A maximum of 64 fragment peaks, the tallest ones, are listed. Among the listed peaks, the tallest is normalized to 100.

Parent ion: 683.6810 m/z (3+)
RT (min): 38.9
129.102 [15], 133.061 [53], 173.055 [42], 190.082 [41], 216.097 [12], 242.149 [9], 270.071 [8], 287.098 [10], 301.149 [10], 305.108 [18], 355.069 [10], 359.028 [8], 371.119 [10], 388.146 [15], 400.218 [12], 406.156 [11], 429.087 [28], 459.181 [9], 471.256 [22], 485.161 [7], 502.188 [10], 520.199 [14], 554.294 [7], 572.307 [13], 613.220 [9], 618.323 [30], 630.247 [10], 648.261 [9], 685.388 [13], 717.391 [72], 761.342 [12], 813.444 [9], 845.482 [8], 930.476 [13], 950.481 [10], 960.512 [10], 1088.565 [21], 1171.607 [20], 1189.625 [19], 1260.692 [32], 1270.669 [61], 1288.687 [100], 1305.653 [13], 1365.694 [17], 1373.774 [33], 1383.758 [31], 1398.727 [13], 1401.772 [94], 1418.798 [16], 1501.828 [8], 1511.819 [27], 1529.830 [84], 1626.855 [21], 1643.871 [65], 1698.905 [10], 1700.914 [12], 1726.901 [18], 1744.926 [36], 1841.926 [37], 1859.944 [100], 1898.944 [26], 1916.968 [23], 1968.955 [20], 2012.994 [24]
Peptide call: KGDVAFVKDQTVIQNTDGN
Est. probability: 99%
PTMs: none | Monoisotopic mass: 2048.0174 Da | Explained intensity: 84% | Cleavages seen: 16 of 18 | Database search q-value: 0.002 | Protein match: Serotransferrin (TF, Q29443) | Residues: 553-571 | Neutral mass: 2048.021 Da
Peaks accounted for:
133.061  y1+
173.055  y2-NH3+
190.082  y2+
216.097  NT internal
242.149  IQ internal
287.098  y3-H2O+
301.149  b3+
305.108  y3+
388.146  y4-H2O+
400.218  b4+
406.156  y4+
459.181  QNTD internal
471.256  b5+
502.188  y5-H2O+
520.199  y5+
618.323  b6+
630.247  y6-H2O+
648.261  y6+
717.391  b7+
761.342  y7+
845.482  b8+
930.476  b17++
950.481  b18-NH3++
960.512  b9+
1088.565  b10+
1171.607  b11-H2O+
1189.625  b11+
1260.692  a12+
1270.669  b12-H2O+
1288.687  b12+
1373.774  a13+
1383.758  b13-H2O+
1401.772  b13+
1501.828  a14+
1511.819  b14-H2O+
1529.830  b14+
1626.855  b15-NH3+
1643.871  b15+
1726.901  b16-H2O+
1744.926  b16+
1841.926  b17-H2O+
1859.944  b17+
1898.944  b18-H2O+
1916.968  b18+

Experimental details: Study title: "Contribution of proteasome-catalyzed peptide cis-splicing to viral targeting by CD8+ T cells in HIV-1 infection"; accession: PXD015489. Taxon: Homo sapiens. The study asks whether proteasome-catalyzed peptide cis-splicing generates HLA class I-bound HIV-1 epitopes on infected cells. HLA-I peptides were immunoprecipitated from HIV-1-infected and uninfected human cell lines (C8166 T cells and CD4.221 single HLA allele transfectants) and sequenced de novo by LC-MS/MS to find spliced viral peptides. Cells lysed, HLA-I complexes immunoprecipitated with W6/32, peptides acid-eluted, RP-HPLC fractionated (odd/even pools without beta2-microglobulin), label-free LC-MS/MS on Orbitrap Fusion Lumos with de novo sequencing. The sample: strain: C8166; material: T cell line cells; treatment: HIV-1 IIIB infection; extract: HLA class I-bound peptides (W6/32 immunoprecipitation). Protease treatment was omitted before the peptides were measured. Which instrument? Orbitrap Fusion Lumos.